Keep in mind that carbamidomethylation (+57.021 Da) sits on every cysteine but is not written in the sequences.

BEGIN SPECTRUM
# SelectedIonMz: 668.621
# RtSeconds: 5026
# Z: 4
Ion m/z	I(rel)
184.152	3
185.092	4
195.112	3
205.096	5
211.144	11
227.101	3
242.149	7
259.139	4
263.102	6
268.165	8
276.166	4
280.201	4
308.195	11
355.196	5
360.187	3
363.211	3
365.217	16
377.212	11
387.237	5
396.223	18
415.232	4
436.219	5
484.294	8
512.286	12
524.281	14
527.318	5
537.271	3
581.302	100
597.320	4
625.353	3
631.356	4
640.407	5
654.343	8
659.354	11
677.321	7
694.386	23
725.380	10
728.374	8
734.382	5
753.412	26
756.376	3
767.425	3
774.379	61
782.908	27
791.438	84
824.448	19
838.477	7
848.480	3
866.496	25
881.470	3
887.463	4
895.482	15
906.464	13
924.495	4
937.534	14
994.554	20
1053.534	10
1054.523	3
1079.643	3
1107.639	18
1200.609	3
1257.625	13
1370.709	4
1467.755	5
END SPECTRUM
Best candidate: AVAPEKEIGVLPPIGFFDPLGFTTR [firm]
Monoisotopic mass: 2670.4421 Da | Matched intensity: 68% | Backbone bonds with an ion: 17 of 24 | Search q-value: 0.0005 | From protein: Protein fucoxanthin chlorophyll a/c protein (Lhcf17, B7GC99) | Location: 33-57 | Species: Phaeodactylum tricornutum | Precursor neutral mass: 2670.455 Da | Order not fixed by the main ion series: A1-A3, P4-E7, I8-G9, T24-R25
Identified fragments:
mz,ion
581.302,y5
791.438,y7
782.908,y14²⁺
694.386,y6
994.554,b10
1107.639,b11
396.223,y7²⁺
365.217,int PPIG
895.482,b9
524.281,y4
1257.625,y11
906.464,y8
512.286,int PPIGF
377.212,y3
308.195,int LPP
659.354,int PPIGFF
211.144,int LP
725.380,b7
1053.534,y9
654.343,int PEKEIG
268.165,int VAP
242.149,b3
263.102,int FD
1467.755,y13
734.382,y13²⁺
355.196,int PEK
205.096,int GF
415.232,int PIGF
276.166,y2
597.320,int PEKEI
259.139,y2-NH3
1370.709,y12
360.187,y3-NH3
195.112,int PP
1200.609,y10
227.101,int PE
1079.643,a11

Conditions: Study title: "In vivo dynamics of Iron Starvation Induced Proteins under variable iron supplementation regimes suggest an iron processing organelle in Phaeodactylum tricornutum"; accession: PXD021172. Derived from Phaeodactylum tricornutum. Sample details: material: cells. The sample was digested using trypsin. Spectrometer: Q Exactive Plus.